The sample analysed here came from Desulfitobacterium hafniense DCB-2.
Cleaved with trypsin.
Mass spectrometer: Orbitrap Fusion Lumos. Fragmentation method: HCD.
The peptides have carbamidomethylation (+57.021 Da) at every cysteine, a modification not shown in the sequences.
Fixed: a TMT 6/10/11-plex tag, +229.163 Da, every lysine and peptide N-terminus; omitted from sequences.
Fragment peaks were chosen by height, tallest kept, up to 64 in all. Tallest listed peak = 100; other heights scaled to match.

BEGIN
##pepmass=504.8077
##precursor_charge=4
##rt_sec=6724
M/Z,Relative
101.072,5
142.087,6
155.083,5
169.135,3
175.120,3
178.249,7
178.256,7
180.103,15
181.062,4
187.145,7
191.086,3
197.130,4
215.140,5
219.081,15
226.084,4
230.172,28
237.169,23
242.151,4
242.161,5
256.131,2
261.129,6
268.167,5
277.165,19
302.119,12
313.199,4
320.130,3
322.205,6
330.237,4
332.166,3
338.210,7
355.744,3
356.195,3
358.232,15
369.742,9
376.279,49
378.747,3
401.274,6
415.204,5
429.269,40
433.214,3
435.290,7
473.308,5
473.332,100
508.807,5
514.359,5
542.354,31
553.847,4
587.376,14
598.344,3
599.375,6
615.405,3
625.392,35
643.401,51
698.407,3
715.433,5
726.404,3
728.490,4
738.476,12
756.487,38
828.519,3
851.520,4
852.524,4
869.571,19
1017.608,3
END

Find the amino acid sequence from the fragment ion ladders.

The precursor appears at m/z 504.8077 with charge 4+; its neutral mass is 2015.202 Da.

y series, read from the C-terminus, starting from water plus a proton (19.018):
y1 376.279: +357.261 = K(+229.16)
y2 473.332: +97.053 = P
y3 587.376: +114.044 = N
y4 715.433: +128.057 = Q
y5 828.519: +113.086 = L/I
Whole peptide (MH+) minus the last y ion: 1187.69 = an open gap

From a start of one proton (1.007), the b ions read from the N-terminal end:
b1 358.232: +357.225 = Q with the terminal +229.16
b2 429.269: +71.037 = A
b3 542.354: +113.085 = L/I
b4 643.401: +101.047 = T
b5 756.487: +113.086 = L/I
b6 869.571: +113.084 = L/I

Across the two ladders, b 869.571 to the complement of y 828.519: 319.13 = an open gap

Partial sequence: QALTLL[319.13]LQNPK. Each L may be isoleucine.

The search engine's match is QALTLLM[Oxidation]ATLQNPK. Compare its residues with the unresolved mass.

319.13 = M[Oxidation]AT (calculated 319.120)
Calculated mass 2015.185 Da; observed 2015.202 Da.

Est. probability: 99%
Ions assigned:
376.279	y1
473.332	y2
237.169	y2++
587.376	y3
715.433	y4
828.519	y5
358.232	b1
429.269	b2
542.354	b3
643.401	b4
756.487	b5
869.571	b6
698.407	y4-NH3
625.392	b4-H2O
738.476	b5-H2O
330.237	a1
401.274	a2
514.359	a3
615.405	a4
728.490	a5
187.145	int. LT-CO
191.086	int. M[Oxidation]A-CO
197.130	int. LT-H2O
215.140	int. LT
219.081	int. M[Oxidation]A
242.151	int. LQ
261.129	int. LM[Oxidation]
302.119	int. M[Oxidation]AT-H2O
320.130	int. M[Oxidation]AT
332.166	int. LM[Oxidation]A
356.195	int. LQN
433.214	int. LM[Oxidation]AT
101.072	Q immonium
230.172	cleaved tag